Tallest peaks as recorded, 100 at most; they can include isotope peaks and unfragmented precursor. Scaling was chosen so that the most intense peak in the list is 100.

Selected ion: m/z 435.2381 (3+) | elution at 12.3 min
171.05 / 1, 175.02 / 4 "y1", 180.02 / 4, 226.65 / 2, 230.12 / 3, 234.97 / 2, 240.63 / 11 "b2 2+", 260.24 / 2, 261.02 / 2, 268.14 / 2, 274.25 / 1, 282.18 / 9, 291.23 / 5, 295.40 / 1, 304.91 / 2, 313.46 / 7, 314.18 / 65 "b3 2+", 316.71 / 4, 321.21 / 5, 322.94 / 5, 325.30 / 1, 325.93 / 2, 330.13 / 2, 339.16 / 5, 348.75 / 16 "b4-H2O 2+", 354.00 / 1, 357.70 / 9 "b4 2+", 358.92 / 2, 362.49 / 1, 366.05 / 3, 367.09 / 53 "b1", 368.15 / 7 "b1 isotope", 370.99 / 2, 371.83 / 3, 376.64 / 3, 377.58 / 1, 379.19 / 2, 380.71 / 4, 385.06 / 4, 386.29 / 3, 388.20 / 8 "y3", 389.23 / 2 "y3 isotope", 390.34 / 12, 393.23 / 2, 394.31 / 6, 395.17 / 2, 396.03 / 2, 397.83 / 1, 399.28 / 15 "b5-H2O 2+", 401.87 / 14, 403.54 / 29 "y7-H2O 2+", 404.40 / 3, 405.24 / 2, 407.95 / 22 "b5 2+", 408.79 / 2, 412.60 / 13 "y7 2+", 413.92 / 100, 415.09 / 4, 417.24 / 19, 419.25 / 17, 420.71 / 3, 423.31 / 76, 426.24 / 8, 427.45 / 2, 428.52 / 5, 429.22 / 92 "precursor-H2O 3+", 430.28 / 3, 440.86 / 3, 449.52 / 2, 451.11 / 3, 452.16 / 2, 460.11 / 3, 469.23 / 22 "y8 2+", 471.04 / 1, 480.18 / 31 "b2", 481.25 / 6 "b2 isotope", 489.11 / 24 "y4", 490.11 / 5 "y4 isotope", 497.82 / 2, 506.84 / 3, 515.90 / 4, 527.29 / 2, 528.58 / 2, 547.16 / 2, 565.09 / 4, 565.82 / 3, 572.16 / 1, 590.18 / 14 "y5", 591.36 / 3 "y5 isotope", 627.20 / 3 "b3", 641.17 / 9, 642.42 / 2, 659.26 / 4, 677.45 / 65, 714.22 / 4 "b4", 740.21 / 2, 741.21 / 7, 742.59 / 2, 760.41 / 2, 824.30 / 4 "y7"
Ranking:
1. (+229.16)-HIM(+15.99)STTNVR: 99%
PTMs: a TMT 6/10/11-plex tag on the N-terminus and oxidation on M3
Elemental formula: C51[13C]4H95N16[15N]O17S
Calculated monoisotopic mass: 1302.6917 Da
Share of listed intensity explained: 48%
Backbone bonds with an ion: 7 of 8
Taxon: Mus musculus
Precursor neutral mass: 1302.692 Da
Order not shown by the fragments: N7-V8

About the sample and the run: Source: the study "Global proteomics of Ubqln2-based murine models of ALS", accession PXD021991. The study covers Homo sapiens and Mus musculus. The study asks how loss or mutation of the proteasome shuttle UBQLN2, linked to familial ALS/FTD, changes the proteome of mouse neural tissue. This dataset is one TMT10-plex of hippocampus from Ubqln2 knockout and wild-type littermate male mice. It was split into 12 high-pH reversed-phase fractions, each analysed by SPS-MS3. Recorded for this sample: material: hippocampus; tmt channels: Ubqln2 knockout and wild type littermates mixed; method: TMT10-plex SPS-MS3, Orbitrap Fusion; fraction: 9. The proteins underwent trypsin digestion. Peptides were fragmented with CID. Fragment masses are of low resolution, good to about 0.5 m/z.